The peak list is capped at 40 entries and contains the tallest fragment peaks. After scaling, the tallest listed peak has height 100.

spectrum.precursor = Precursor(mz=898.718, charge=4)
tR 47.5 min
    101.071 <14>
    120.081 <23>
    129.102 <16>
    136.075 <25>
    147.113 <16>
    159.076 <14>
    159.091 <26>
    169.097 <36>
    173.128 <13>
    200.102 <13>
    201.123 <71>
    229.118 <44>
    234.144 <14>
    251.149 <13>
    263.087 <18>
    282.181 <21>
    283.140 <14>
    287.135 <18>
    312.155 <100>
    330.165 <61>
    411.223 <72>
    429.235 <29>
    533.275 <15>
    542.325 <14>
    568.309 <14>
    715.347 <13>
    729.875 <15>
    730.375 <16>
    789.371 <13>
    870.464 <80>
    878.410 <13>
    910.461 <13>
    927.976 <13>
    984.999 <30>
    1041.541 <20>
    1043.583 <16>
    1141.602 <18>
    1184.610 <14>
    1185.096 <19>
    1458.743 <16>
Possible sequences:
* DLTVLESANPALSAQLNDPAIMSVNQRPAGAAAASK, 0.90
Modified residues: none; Molecular formula: C152H255N45O53S; Matched intensity: 77%; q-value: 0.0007; Protein: Lsm14-like N-terminal domain-containing protein (PCOR1329_LOCUS79803, A0ABN9XU38); Location: 100-135; Precursor neutral mass: 3590.843 Da; Residues whose order the peaks leave open: D1-L2, L5-L12, S13-Q15, P19-I21, M22-V24, N25-A34
Assignments: immonium Q = 101.071, y1-H2O = 129.102, y1 = 147.113, int. SA = 159.076, int. PA = 169.097, int. AQ = 200.102, a2 = 201.123, b2 = 229.118, y2 = 234.144, int. PAL = 282.181, int. ANP = 283.140, int. SAQ = 287.135, b3-H2O = 312.155, b3 = 330.165, b4-H2O = 411.223, b4 = 429.235, int. PALSAQ = 568.309, y15(2+) = 729.875, y15(2+)+i = 730.375, y18(2+) = 870.464, y19(2+) = 927.976, y20(2+) = 984.999, y21(2+) = 1041.541, y12 = 1141.602, y24(2+) = 1184.610, y15 = 1458.743

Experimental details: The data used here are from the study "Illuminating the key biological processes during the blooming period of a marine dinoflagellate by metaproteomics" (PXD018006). The sample is from Prorocentrum donghaiense. Metaproteomic comparison of field-collected cells of the bloom-forming marine dinoflagellate Prorocentrum donghaiense at non-bloom, mid-bloom and late-bloom stages, asking how high biomass growth is sustained under low CO2 and inorganic nutrients. The deposited runs appear to be high-pH fractions of peptide samples. Trypsin digestion, Strata-X C18 desalting, high-pH reversed-phase fractionation into 10 fractions, each analysed twice by nano-LC-MS/MS on a Q Exactive HF, data-dependent top-30 acquisition, label-free. Sample details: material: cells (field phytoplankton); setting: coastal sea, dinoflagellate bloom area; extract: tryptic peptides, high-pH reversed-phase fraction. Cleaved with trypsin. Precursors were fragmented using HCD; instrument: Q Exactive HF.